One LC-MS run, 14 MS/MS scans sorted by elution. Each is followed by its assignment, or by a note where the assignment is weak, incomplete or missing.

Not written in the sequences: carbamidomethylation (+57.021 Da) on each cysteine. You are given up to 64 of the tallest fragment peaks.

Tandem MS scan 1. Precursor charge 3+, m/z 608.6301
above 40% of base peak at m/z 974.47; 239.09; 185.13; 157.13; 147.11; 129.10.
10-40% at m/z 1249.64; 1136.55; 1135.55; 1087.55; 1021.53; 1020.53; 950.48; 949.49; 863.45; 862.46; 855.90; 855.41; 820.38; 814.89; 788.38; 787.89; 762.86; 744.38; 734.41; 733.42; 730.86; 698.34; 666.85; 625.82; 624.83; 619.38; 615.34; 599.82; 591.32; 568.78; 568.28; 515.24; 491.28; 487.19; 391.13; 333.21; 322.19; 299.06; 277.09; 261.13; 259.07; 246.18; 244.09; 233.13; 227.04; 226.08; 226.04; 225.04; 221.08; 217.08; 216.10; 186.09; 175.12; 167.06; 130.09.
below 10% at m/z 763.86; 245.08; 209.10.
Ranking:
1. LAN[+0.9840]EM[+15.9949]LDASENKGTSVK	98%
PTMs: deamidation on N3 and oxidation on M5 | Explained intensity: 48% | Order not fixed by the main ion series: G13-T14
Ions assigned:
y1-18 129.10
y1-17 130.09
y1 147.11
a2 157.13
b2 185.13
y2 246.18
y3 333.21
y5 491.28
y11^2 568.28
y11^2 M+1 568.78
y6 619.38
y12^2 624.83
y13^2 698.34
y14-64^2 730.86
y7 733.42
y14^2 762.86
y15-64^2 788.38
y15^2 820.38
y16^2 855.90
y8 862.46
y9 949.49
y10 1020.53
y11 1135.55

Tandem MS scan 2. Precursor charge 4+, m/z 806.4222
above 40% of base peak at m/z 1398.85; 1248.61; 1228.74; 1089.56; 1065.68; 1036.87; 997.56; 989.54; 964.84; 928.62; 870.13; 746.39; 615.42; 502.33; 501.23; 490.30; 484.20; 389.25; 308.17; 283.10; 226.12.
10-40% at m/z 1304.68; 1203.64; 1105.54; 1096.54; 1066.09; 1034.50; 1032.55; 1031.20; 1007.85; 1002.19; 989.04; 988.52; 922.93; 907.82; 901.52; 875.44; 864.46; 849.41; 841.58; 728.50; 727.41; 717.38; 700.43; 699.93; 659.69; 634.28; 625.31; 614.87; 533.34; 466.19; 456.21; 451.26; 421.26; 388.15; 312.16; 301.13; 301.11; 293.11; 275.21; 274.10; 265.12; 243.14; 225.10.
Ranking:
1. ISEGNLSQDFHHSSNAVGIYHSLIILNKK selected as M+1	95%
PTMs: none | Explained intensity: 56% | Order not fixed by the main ion series: G4-N5, S7-F10, H12-V17, G18-I19
Ions assigned:
int. HS 225.10
int. NK 243.14
int. SEG 274.10
y2 275.21
int. EGN-18 283.10
int. EGN 301.11
int. YH 301.13
b3-18 312.16
int. SEGN 388.15
y3 389.25
b5-17 484.20
b5 501.23
y4 502.33
y9^2 533.34
y10^2 614.87
y5 615.42
y12^2 699.93
y12^2 M+1 700.43
y6 728.50
y7 841.58
y23^3 870.13
y24^3 907.82
y8 928.62
y26^3 964.84
y18-17^2 989.04
y18-17^2 M+1 989.54
y18^2 997.56
y27^3 1007.85
y28^3 1036.87
y9 1065.68
y19^2 1066.09
y10 1228.74
y23^2 1304.68
y12 1398.85

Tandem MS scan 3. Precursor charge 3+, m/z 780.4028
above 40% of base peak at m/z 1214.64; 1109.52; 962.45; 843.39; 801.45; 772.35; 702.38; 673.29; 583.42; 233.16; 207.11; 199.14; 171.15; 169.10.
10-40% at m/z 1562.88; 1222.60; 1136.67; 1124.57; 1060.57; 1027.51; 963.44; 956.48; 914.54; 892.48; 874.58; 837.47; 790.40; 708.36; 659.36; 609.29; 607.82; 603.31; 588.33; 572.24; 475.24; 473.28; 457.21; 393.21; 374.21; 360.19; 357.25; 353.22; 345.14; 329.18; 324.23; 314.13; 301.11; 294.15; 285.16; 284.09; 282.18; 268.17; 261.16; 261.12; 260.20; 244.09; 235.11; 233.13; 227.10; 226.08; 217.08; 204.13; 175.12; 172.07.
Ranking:
1. VPYITQVLGNEPAIAVTDYM[+15.9949]K selected as M+1	95%
PTMs: oxidation on M20 | Explained intensity: 44% | Order not fixed by the main ion series: V1-Y3, T5-Q6, G9-E11, M20-K21
Ions assigned:
int. PAI 282.18
int. LGN 285.16
y2 294.15
int. GNE 301.11
int. TQV 329.18
int. PAIA 353.22
b3 360.19
int. PYI 374.21
y3-64 393.21
y3 457.21
b4 473.28
y4 572.24
int. PYITQ 603.31
y5-64 609.29
y5 673.29
b6 702.38
y6-64 708.36
y6 772.35
b7 801.45
y7 843.39
y8-64 892.48
b8 914.54
y8 956.48
y9 1027.51
y10-64 1060.57
y10 1124.57
b11 1214.64

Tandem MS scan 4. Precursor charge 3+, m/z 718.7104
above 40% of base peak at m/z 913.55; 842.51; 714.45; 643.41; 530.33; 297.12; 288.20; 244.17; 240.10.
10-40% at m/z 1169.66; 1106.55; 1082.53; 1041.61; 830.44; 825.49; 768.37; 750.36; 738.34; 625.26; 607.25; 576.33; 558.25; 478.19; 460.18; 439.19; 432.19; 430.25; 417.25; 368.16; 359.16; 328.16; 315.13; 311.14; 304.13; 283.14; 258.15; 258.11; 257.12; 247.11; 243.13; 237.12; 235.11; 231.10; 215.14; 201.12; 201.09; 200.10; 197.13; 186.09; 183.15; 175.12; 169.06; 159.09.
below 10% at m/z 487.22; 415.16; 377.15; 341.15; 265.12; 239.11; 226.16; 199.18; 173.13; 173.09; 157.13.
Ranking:
1. HEGVLMTIAEQLIQQGEQK selected as M+2	45%
Ions assigned:
a2 239.11
y2-17 258.15
b7-18 750.36
b7 768.37
y7 830.44

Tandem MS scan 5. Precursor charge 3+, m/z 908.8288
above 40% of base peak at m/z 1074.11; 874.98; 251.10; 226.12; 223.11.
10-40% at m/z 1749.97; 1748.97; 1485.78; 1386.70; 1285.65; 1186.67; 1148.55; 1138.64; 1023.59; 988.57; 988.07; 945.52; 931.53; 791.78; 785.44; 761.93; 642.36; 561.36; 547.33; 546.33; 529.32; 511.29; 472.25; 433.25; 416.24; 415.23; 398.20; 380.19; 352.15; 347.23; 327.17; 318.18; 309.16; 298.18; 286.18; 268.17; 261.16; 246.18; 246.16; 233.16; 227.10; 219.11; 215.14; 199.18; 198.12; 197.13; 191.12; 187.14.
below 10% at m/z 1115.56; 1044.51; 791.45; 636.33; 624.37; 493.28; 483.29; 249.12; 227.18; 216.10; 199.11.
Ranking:
1. SYTPQTALLPEPDRFALYVTLTVK selected as M+1	90%
PTMs: none | Explained intensity: 55% | Order not fixed by the main ion series: S1-Y2, P4-Q5, P10-E11, P12-V19, T20-L21, V23-K24
Ions assigned:
a2 223.11
y2 246.18
b2 251.10
int. TAL-18 268.17
int. TAL 286.18
int. TPQ-18 309.16
int. TPQ 327.17
y3 347.23
b3 352.15
int. PQTA 398.20
int. PQTAL 511.29
y5 561.36
int. PQTALL 624.37
y13^2 761.93
y21^3 791.45
y21^3 M+1 791.78
y15^2 874.98
y16^2 931.53
y17^2 988.07
y17^2 M+1 988.57
y18^2 1023.59
y19^2 1074.11
y21^2 1186.67
y15 1748.97
y15 M+1 1749.97

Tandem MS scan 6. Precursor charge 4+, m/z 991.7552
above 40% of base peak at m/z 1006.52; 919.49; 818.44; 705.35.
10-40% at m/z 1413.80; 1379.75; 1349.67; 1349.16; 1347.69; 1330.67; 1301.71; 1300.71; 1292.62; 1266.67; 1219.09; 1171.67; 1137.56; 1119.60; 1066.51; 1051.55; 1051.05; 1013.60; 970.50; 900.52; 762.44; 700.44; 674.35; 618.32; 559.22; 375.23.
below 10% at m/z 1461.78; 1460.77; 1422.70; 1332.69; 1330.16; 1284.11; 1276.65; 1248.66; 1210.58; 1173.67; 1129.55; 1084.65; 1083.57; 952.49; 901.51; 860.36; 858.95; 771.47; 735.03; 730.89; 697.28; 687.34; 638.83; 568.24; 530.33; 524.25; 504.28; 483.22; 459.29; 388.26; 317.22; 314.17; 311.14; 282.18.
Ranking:
1. GTEVHKGELDPLAIQQADENGAYFIFLSTISNELSR selected as M+1	99%
PTMs: none | Explained intensity: 69% | Order not fixed by the main ion series: G1-H5, K6-D10, P11-L12, A17-G21, L34-R36
Ions assigned:
int. PLA 282.18
int. YF 311.14
y3 375.23
y4 504.28
b5 524.25
y5 618.32
b12^2 638.83
b13^2 674.35
y6-18 687.34
y6 705.35
b14^2 730.89
b21^3 735.03
y7 818.44
b16^2 858.95
y8 919.49
y9 1006.52
b10 1066.51
y10 1119.60
b22^2 1137.56
b23-17^2 1210.58
b23^2 1219.09
y11-18 1248.66
y11 1266.67
b12 1276.65
b24-17^2 1284.11
b24^2 1292.62
b13-17 1330.67
b13 1347.69
b25^2 1349.16
b25^2 M+1 1349.67
y12 1379.75
b26^2 1422.70
b14 1460.77
b14 M+1 1461.78

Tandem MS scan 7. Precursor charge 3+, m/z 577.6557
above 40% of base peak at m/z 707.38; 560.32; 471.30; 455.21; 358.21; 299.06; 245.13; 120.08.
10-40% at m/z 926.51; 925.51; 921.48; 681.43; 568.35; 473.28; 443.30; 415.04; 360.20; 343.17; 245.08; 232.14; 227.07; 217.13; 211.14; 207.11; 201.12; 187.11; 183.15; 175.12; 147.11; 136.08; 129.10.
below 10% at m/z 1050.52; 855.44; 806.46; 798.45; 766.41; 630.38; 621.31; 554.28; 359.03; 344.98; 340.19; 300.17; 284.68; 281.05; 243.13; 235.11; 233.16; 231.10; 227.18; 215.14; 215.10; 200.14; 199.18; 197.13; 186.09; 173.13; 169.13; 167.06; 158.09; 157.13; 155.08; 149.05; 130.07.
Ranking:
1. PFLLPIEDVFSIQGR	99%
PTMs: none | Explained intensity: 82% | Order not fixed by the main ion series: P1-F2
Ions assigned:
F immonium 120.08
y1-17 158.09
int. SI-28 173.13
y1 175.12
int. LP-28 183.15
int. QG 186.09
int. DV-28 187.11
int. LL-28 199.18
int. SI 201.12
int. FS-28 207.11
int. LP 211.14
int. DV 215.10
int. IE-28 215.14
a2 217.13
int. ED-18 227.07
int. LL 227.18
y2 232.14
int. FS 235.11
int. IE 243.13
int. ED 245.08
b2 245.13
int. PIE 340.19
y3-17 343.17
b3 358.21
y3 360.20
a4 443.30
int. PIED 455.21
b4 471.30
y4 473.28
int. PIEDV 554.28
y5 560.32
b5 568.35
b6 681.43
y6 707.38
y7 806.46
y8 921.48
b8 925.51
b8 M+1 926.51
y9 1050.52

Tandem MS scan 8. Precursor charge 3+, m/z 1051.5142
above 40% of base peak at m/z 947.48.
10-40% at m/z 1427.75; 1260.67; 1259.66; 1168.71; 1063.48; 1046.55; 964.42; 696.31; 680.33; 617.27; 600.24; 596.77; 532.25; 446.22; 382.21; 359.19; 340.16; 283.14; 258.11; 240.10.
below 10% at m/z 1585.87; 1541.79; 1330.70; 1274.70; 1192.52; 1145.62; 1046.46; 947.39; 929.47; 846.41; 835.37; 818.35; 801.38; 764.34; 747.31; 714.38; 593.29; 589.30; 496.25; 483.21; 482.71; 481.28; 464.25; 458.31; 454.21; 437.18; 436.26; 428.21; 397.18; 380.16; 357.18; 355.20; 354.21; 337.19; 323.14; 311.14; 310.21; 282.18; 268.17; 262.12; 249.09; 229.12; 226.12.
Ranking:
1. NPQNYFAEVEQAAFNPANVVPGISFSPDK selected as M+2	99%
PTMs: none | Explained intensity: 77% | Order not fixed by the main ion series: N1-Q3, Q11-F14, P21-I23, P27-K29
Ions assigned:
int. PQ 226.12
int. EV 229.12
int. EQ-18 240.10
int. EQ 258.11
int. FN 262.12
int. PGI 268.17
int. NPA 283.14
b3-17 323.14
b3 340.16
int. PGIS 355.20
int. VEQ 357.18
y3 359.19
int. PANV 382.21
int. NPAN 397.18
y4-18 428.21
b4-17 437.18
y4 446.22
b4 454.21
int. PANVV 481.28
y5 593.29
b5-17 600.24
b5 617.27
y6 680.33
y14^2 714.38
b6-17 747.31
b6 764.34
b7-17 818.35
b7 835.37
y9-18 929.47
b8-17 947.39
y9 947.48
b8 964.42
b9-17 1046.46
y10 1046.55
b9 1063.48
y11 1145.62
b10 1192.52
y12 1259.66
y12 M+1 1260.67
y13 1330.70
y14 1427.75
y15 1541.79

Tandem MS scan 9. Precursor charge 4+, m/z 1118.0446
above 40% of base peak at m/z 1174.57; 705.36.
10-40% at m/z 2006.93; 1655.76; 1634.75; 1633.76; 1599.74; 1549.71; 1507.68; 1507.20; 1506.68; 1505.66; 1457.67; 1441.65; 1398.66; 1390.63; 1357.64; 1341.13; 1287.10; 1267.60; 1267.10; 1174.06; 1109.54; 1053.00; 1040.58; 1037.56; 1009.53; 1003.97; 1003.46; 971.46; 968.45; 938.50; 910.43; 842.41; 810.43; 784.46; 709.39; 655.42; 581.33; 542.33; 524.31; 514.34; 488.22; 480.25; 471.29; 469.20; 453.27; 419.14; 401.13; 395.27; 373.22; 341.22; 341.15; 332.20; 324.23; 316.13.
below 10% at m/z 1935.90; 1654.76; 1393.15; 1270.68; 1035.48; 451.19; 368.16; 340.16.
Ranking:
1. FIAPLLEQQTQVSESDFWEIVADSVKDYQQEHPQFDAK selected as M+3	85%
2. FIAPLLEQQTQ[+0.9840]VSESDFWEIVADSVKDYQQEHPQFDAK selected as M+2	5%
PTMs: none | Explained intensity: 69% | Order not fixed by the main ion series: F1-A3, P4-L5, T10-V12, S13-F17, A22-D23, S24-V25, Y28-Q30, P33-Q34, F35-K38
Ions assigned (top candidate):
int. WE 316.13
int. PLL 324.23
b3 332.20
int. IAPL 395.27
int. SESD 419.14
int. PLLE 453.27
y4 480.25
int. PQFD 488.22
a5 514.34
b5 542.33
int. PLLEQ 581.33
b6 655.42
y6 705.36
int. PLLEQQ 709.39
b7 784.46
y7 842.41
y15^2 910.43
y8 971.46
y17^2 1003.46
y17^2 M+1 1003.97
b9 1040.58
y18^2 1053.00
y19^2 1109.54
y20^2 1174.06
y20^2 M+1 1174.57
y21^2 1267.10
y21^2 M+1 1267.60
y11 1390.63
y12 1505.66
y12 M+1 1506.68
y12 M+2 1507.68
y26^2 1549.71
y13 1633.76
y13 M+1 1634.75
y28-17^2 1654.76

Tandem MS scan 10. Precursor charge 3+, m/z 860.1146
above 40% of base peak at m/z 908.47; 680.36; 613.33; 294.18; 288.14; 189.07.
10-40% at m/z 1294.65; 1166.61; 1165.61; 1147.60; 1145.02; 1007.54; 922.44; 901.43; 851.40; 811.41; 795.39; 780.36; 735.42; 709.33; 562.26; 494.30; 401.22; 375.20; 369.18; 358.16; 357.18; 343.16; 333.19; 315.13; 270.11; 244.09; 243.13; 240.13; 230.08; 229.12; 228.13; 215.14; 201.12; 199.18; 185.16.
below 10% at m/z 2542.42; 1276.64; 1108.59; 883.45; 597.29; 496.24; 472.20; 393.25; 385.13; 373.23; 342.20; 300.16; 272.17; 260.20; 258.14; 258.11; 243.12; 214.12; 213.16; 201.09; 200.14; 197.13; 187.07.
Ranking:
1. GMVILNEALDNLEGTVLDGETVFK selected as M+1	95%
PTMs: none | Explained intensity: 70% | Order not fixed by the main ion series: G1-M2, L5-L12, G19-E20, F23-K24
Ions assigned:
int. VI-28 185.16
int. EG 187.07
b2 189.07
y3^2 197.13
int. LN-28 200.14
int. EA 201.09
int. TV 201.12
int. VI 213.16
int. LE-28 215.14
int. LN 228.13
int. LD 229.12
int. DN 230.08
int. GTV-18 240.13
int. LE 243.13
int. NE 244.09
int. GTV 258.14
b3 288.14
y2 294.18
int. ALD 300.16
int. NEA 315.13
int. LDN 343.16
int. LNE 357.18
a4 373.23
y3 393.25
b4 401.22
int. DNLE 472.20
y4 494.30
y6 680.36
y7 795.39
b8-17 811.41
y8 908.47
y9 1007.54
y10 1108.59
y11-18 1147.60
y11 1165.61
y11 M+1 1166.61
y12-18 1276.64
y12 1294.65

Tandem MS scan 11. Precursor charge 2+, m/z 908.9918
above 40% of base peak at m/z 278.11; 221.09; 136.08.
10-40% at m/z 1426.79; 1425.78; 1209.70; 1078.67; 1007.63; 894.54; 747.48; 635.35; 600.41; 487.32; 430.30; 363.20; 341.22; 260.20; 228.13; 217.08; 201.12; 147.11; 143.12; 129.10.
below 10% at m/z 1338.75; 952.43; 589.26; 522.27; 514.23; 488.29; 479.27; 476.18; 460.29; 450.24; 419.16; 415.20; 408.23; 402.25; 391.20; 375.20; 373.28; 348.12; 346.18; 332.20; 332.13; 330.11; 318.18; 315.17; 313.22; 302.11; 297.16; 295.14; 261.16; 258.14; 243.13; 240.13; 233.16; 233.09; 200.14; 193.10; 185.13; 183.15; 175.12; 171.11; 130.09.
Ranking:
1. YGGLSEMAIFFIGGIIK selected as M+1	99%
PTMs: none | Explained intensity: 86% | Order not fixed by the main ion series: Y1-G2
Ions assigned:
y1-18 129.10
y1-17 130.09
Y immonium 136.08
int. GL-28 143.12
y1 147.11
int. GL 171.11
int. AI 185.13
a2 193.10
int. LS 201.12
int. SE 217.08
b2 221.09
int. GGL 228.13
int. IF-28 233.16
int. GLS-18 240.13
int. GLS 258.14
y2 260.20
int. IF 261.16
b3 278.11
int. FF 295.14
int. GGLS 315.17
int. FIG 318.18
int. SEM-18 330.11
int. EMA 332.13
int. AIF 332.20
int. IGGI 341.22
int. SEM 348.12
a4 363.20
y3 373.28
int. FIGG 375.20
b4 391.20
int. IFF 408.23
int. SEMA 419.16
y4 430.30
int. AIFF 479.27
y5 487.32
b6-18 589.26
y6 600.41
y7 747.48
y8 894.54
y9 1007.63
y10 1078.67
y11 1209.70
y12 1338.75
y13 1425.78
y13 M+1 1426.79

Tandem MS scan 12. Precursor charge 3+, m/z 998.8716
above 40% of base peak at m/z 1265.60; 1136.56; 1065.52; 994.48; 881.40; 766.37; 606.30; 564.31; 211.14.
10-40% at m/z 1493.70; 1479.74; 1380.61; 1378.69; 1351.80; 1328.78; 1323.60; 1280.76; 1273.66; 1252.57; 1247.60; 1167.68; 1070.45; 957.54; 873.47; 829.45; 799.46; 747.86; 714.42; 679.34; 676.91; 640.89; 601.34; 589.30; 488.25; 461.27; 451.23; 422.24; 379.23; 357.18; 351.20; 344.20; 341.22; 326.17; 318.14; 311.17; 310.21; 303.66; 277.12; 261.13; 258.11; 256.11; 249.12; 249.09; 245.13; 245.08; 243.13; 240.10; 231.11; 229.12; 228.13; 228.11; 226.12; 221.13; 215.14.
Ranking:
1. NILM[+15.9949]LLDKPLIAYTIEAAIDSDIFER selected as M+1	99%
PTMs: oxidation on M4 | Explained intensity: 61% | Order not fixed by the main ion series: N1-I2, P9-L10, F24-R26
Ions assigned:
int. PL 211.14
int. TI 215.14
y3^2 226.12
b2 228.13
int. LD 229.12
int. IE 243.13
int. FE-28 249.12
int. LM[+15.9949] 261.13
int. FE 277.12
b3 341.22
y3 451.23
int. LIAY 461.27
b4 488.25
y4 564.31
b5 601.34
b11^2 640.89
y5 679.34
b6 714.42
y6 766.37
b14-18^2 799.46
b7 829.45
y7 881.40
b8 957.54
y8 994.48
y9 1065.52
y10 1136.56
b10 1167.68
y11-18 1247.60
y11 1265.60
b11 1280.76
b12 1351.80
y12 1378.69
y13 1479.74

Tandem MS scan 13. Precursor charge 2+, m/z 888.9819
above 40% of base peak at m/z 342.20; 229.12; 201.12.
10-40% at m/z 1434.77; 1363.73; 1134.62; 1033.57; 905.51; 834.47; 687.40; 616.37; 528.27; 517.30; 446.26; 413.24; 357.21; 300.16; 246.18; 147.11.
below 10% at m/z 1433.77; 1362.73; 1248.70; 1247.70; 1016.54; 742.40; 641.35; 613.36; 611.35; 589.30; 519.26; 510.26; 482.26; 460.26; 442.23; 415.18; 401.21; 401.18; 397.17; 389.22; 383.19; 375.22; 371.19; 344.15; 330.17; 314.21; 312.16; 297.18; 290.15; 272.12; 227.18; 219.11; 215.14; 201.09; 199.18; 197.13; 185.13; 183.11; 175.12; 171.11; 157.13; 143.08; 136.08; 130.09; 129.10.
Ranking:
1. DLIADLTQAFAVAAEVK selected as M+2	90%
PTMs: none | Explained intensity: 90% | Order not fixed by the main ion series: D1-L2
Ions assigned:
y1-18 129.10
y1-17 130.09
int. AA 143.08
y1 147.11
int. IA-28 157.13
int. AV 171.11
int. IA 185.13
int. LT-18 197.13
int. LI-28 199.18
int. AE 201.09
a2 201.12
int. LT 215.14
int. AF 219.11
int. LI 227.18
b2 229.12
y2 246.18
int. AAE 272.12
int. AFA 290.15
int. IAD 300.16
int. DLT-18 312.16
a3 314.21
int. DLT 330.17
b3 342.20
y3-18 357.21
int. VAAE 371.19
y3 375.22
int. AFAV 389.22
int. ADLT 401.21
b4 413.24
y4 446.26
b5-18 510.26
y5 517.30
b5 528.27
a6 613.36
y6 616.37
b6 641.35
y7 687.40
b7 742.40
y8 834.47
y9 905.51
y10-17 1016.54
y10 1033.57
y11 1134.62
y12 1247.70
y12 M+1 1248.70
y13 1362.73
y13 M+1 1363.73
y14 1433.77
y14 M+1 1434.77

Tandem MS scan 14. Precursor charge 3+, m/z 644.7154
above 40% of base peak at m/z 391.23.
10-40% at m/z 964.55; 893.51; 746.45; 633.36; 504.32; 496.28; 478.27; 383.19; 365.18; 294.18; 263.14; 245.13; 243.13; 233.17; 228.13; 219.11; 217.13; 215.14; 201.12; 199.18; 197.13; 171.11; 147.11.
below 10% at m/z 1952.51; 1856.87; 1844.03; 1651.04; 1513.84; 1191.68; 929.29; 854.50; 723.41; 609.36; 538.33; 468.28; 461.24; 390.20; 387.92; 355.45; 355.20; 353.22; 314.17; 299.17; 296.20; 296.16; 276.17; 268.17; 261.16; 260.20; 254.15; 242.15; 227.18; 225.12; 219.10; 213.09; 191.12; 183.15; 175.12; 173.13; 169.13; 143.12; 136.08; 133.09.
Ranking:
1. ELASILLGGLAFIELPFK selected as M+1	99%
PTMs: none | Explained intensity: 75% | Order not fixed by the main ion series: E1-L2, S4-L7
Ions assigned:
int. LG-28 143.12
y1 147.11
int. LG 171.11
int. SI-28 173.13
int. AF-28 191.12
int. IL-28 199.18
int. SI 201.12
a2 215.14
int. PF-28 217.13
int. AF 219.11
b2-18 225.12
int. IL 227.18
int. LGG 228.13
int. FI-28 233.17
int. GLA 242.15
b2 243.13
int. PF 245.13
int. FI 261.16
y2-18 276.17
y2 294.18
b3-18 296.16
int. GGLA 299.17
b3 314.17
b4-18 383.19
int. FIE 390.20
y3 391.23
int. AFIE 461.24
b5-18 496.28
y4 504.32
b6-18 609.36
y5 633.36
y6 746.45
b9 854.50
y7 893.51
y8 964.55
y11 1191.68

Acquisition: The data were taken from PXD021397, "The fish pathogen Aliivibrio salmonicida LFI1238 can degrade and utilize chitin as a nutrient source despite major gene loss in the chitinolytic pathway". The sample analysed here came from Aliivibrio salmonicida LFI1238. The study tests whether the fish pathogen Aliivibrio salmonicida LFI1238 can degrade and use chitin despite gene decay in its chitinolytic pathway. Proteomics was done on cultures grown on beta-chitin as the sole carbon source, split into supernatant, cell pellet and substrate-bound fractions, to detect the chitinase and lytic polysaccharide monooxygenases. Sample details: strain: LFI1238; medium: minimal medium with 1% beta-chitin as sole carbon source; time: mid-exponential phase. Protein cleavage by trypsin. MS instrument: Q Exactive | fragmentation: HCD.